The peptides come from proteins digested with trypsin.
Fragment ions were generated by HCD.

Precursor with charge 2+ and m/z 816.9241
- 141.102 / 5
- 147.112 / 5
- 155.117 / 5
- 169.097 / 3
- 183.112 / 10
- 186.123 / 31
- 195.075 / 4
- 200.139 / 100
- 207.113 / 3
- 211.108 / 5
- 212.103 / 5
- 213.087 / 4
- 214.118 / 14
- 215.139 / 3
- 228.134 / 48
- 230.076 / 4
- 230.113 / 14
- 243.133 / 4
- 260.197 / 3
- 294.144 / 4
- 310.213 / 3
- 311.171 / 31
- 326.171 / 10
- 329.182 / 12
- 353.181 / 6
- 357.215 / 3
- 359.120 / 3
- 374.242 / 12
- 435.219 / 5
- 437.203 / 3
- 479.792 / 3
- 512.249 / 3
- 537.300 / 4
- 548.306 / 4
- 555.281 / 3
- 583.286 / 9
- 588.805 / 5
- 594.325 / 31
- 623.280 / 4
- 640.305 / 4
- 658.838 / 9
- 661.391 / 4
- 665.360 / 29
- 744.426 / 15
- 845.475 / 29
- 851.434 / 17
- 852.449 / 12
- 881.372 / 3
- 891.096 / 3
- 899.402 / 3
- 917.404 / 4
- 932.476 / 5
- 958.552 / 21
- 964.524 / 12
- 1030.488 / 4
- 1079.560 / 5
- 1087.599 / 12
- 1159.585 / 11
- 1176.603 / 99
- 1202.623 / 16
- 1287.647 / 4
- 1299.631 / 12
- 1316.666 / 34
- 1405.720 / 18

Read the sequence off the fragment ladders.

In neutral form, the 2+ precursor at m/z 816.9241 has a mass of 1631.834 Da.

In the y series, reading runs from the C-terminus and begins at water plus a proton (19.018):
y1 147.112: +128.094 = K
y2 260.197: +113.085 = L/I
y3 374.242: +114.045 = N
y4 537.300: +163.058 = Y
y5 594.325: +57.025 = G
y6 665.360: +71.035 = A
y7 851.434: +186.074 = W
y8 964.524: +113.090 = L/I
y9 1079.560: +115.036 = D
y10 1176.603: +97.043 = P
y12 1405.720: +229.117 = a mass that would fit Q + T
The gap from the last y ion to the whole peptide (MH+) is 227.12, which corresponds to a mass that would fit A + R, or L/I + N, or Q + V

b ladder as read from the N-terminus, with a proton (1.007) as the base:
b2 228.134: +227.127 = a mass that would fit A + R, or L/I + N, or Q + V
b3 329.182: +101.048 = T

From b 329.182, y 1176.603 and the neutral mass: 128.06 = Q

That gives [gap 227.127]TQPDLWAGYNLK; these steps do not settle the rest. Leu and Ile weigh the same, so both are written L.

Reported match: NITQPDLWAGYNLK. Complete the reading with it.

- NI: calculated 227.127, observed 227.127
The peptide's calculated mass is 1631.831 Da.

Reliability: confident
Annotation: 200.139 is a2, 1176.603 is y10, 228.134 is b2, 594.325 is y5, 311.171 is b3-18, 665.360 is y6, 1405.720 is y12, 851.434 is y7, 230.113 is TQ internal, 374.242 is y3, 329.182 is b3, 964.524 is y8, 1159.585 is y10-17, 326.171 is PDL internal, 583.286 is PDLWA internal, 212.103 is TQ-18 internal, 1079.560 is y9, 211.108 is b2-17, 147.112 is y1, 588.805 is y10(2+), 213.087 is PD internal, 537.300 is y4, 1287.647 is y11-17, 640.305 is PDLWAG internal, 357.215 is y3-17, 215.139 is IT internal, 512.249 is PDLW internal, 260.197 is y2